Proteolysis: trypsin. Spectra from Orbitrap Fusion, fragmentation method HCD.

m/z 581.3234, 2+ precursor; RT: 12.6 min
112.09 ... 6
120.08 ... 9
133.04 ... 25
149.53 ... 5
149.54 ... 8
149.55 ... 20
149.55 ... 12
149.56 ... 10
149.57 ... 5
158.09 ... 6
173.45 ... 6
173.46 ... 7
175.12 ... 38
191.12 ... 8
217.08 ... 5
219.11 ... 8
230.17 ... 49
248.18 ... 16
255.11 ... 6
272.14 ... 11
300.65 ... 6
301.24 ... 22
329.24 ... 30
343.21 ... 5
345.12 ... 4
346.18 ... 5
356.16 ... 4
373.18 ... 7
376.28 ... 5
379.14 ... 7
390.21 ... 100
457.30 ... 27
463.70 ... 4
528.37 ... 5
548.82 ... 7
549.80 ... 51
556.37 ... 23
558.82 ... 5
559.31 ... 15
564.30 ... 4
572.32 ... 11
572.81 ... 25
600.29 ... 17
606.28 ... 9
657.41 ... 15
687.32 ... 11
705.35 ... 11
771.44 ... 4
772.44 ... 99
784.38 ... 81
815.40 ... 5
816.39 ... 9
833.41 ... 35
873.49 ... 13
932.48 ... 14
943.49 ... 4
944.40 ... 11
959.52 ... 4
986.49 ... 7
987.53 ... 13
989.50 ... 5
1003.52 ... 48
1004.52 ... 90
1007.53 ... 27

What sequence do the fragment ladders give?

Precursor (2+) at m/z 581.3234: neutral mass 1160.632 Da.

y series, read from the C-terminus, beginning at water plus a proton (19.018):
y1 175.12: +156.10 = R
y3 390.21: +215.09 = possibly N + T, or Q + S
y5 606.28: +216.07 = possibly D + T, or E + S
y6 705.35: +99.07 = V
y7 833.41: +128.06 = Q
The gap from the last y ion to the whole peptide (MH+) is 328.23, which corresponds to V with the terminal +229.16

Starting from a proton (1.007), the b series reads from the N-terminus:
b1 329.24: +328.23 = V with the terminal +229.16
b2 457.30: +128.06 = Q
b3 556.37: +99.07 = V
b4 657.41: +101.04 = T
b5 772.44: +115.03 = D
b6 873.49: +101.05 = T
b7 987.53: +114.04 = N
MH+ - H2O - last b ion: 156.10 = R

The matching peptide is (tmt)-VQVTDTNR; 1160.635 Da is its calculated mass.

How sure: confident
Ion assignments:
mz,ion
112.09,immonium R-NH3
158.09,y1-NH3
175.12,y1
217.08,int. TD
230.17,intact tag
272.14,y2-NH3
301.24,a1
329.24,b1
373.18,y3-NH3
390.21,y3
457.30,b2
528.37,a3
556.37,b3
572.32,parent-H2O++
572.81,parent-NH3++
606.28,y5
657.41,b4
705.35,y6
772.44,b5
815.40,y7-H2O
816.39,y7-NH3
833.41,y7
873.49,b6
987.53,b7